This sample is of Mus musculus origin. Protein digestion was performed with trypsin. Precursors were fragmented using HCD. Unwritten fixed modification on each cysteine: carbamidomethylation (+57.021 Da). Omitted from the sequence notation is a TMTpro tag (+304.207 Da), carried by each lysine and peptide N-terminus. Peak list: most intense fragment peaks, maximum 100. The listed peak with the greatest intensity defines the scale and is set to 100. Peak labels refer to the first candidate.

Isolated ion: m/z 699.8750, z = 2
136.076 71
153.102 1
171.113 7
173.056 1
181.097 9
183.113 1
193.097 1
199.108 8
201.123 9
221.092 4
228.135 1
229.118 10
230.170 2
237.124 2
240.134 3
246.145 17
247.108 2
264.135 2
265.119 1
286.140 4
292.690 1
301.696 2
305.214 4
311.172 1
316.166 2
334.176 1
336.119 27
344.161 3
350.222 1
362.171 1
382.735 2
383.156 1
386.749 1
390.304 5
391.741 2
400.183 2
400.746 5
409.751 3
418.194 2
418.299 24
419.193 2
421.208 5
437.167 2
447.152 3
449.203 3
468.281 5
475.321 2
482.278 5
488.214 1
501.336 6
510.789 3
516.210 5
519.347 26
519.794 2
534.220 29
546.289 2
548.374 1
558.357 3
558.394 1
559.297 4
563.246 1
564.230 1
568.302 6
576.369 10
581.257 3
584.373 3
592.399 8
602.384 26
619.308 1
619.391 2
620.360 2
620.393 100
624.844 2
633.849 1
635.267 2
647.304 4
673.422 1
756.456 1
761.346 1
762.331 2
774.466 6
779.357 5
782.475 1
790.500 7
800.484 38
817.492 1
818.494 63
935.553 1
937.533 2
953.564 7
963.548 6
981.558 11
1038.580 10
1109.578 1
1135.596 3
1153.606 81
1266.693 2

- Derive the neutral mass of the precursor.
  1397.735 Da, calculated as (m/z − 1.00728) × 2.

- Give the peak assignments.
  246.145 y2, 418.194 y4, 581.257 y5, 779.357 y7, 418.299 b1, 519.347 b2, 620.393 b3, 818.494 b5, 981.558 b6, 1038.580 b7, 1153.606 b8, 1266.693 b9, 228.135 y2-H2O, 229.118 y2-NH3, 400.183 y4-H2O, 563.246 y5-H2O, 564.230 y5-NH3, 761.346 y7-H2O, 762.331 y7-NH3, 501.336 b2-H2O, 602.384 b3-H2O, 800.484 b5-H2O, 963.548 b6-H2O, 1135.596 b8-H2O, 390.304 a1, 592.399 a3, 790.500 a5, 953.564 a6, 171.113 internal-TP-CO, 173.056 internal-GD, 181.097 internal-TP-H2O, 193.097 internal-YG-CO, 199.108 internal-TP, 221.092 internal-YG, 237.124 internal-TY-CO, 247.108 internal-TY-H2O, 265.119 internal-TY, 286.140 internal-GDL, 336.119 internal-YGD, 344.161 internal-PTY-H2O, 362.171 internal-PTY, 419.193 internal-PTYG, 437.167 internal-TYGD, 449.203 internal-YGDL, 534.220 internal-PTYGD, 647.304 internal-PTYGDL, 136.076 Y immonium, 305.214 cleaved tag

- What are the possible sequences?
  LTTPTYGDLN (0.99)